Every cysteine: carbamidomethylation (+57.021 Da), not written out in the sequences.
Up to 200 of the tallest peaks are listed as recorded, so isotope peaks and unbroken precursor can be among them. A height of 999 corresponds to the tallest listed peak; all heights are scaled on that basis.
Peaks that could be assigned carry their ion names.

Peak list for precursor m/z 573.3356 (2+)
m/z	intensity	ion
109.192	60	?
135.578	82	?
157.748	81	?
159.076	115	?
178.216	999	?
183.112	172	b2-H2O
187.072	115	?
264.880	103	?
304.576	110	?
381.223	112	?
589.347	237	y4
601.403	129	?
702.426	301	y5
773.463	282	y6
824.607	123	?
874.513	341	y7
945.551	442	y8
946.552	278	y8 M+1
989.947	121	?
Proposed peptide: VTATALK[GG]TAR [firm]
Chemical formula: C48H88N16O16
Monoisotopic mass: 1144.6564 Da
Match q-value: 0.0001
Species: Homo sapiens

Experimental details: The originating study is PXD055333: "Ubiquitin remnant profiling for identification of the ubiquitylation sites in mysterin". Biological source: Homo sapiens. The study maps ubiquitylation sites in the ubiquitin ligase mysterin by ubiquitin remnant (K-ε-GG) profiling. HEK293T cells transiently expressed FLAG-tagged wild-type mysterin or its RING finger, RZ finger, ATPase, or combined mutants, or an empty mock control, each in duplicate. Digestion of the proteins employed trypsin. MS instrument: Orbitrap Fusion Lumos | fragmentation: HCD.